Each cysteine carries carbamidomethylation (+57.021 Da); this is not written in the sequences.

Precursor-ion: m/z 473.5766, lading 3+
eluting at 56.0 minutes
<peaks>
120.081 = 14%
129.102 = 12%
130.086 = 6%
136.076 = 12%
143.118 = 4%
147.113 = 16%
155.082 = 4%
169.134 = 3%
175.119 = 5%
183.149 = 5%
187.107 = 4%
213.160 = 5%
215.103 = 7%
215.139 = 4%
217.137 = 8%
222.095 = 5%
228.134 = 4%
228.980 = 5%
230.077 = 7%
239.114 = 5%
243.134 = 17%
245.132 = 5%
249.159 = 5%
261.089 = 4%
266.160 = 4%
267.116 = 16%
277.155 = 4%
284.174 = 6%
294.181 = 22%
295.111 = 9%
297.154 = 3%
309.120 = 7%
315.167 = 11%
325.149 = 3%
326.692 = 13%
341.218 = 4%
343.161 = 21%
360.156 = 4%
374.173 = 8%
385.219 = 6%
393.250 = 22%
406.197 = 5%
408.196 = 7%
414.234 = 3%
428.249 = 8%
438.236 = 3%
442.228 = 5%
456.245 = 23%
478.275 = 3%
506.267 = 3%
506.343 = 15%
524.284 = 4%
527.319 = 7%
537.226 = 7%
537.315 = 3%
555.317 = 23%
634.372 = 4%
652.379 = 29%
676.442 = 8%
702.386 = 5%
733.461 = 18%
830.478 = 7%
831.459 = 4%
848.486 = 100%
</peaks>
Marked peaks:
ion	m/z
y1-H2O	129.102
y1-NH3	130.086
Y immonium	136.076
y1	147.113
y2-H2O	266.160
a2	267.116
y2	284.174
b2	295.111
y6^2	326.692
EMV internal	360.156
LEM internal	374.173
y3	385.219
YLE internal	406.197
b3	408.196
y9^2	506.267
y5-H2O	537.315
y5	555.317
y6-H2O	634.372
y6	652.379
Potential peptides:
1. MYLEMVPGITHK | 99%
PTMs: none
Formula: C64H103N15O17S2
Calculated monoisotopic mass: 1417.7098 Da
Bond coverage: 7 of 11
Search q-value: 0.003
Stretches of unproven order: M1-Y2, E4-V6, G8-I9

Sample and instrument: Experimental condition: organism: Metallosphaera javensis; material: whole cells; treatment: none (host monoculture). The enzyme used for digestion was trypsin. Spectra were acquired by HCD fragmentation; the instrument was Orbitrap Exploris 480.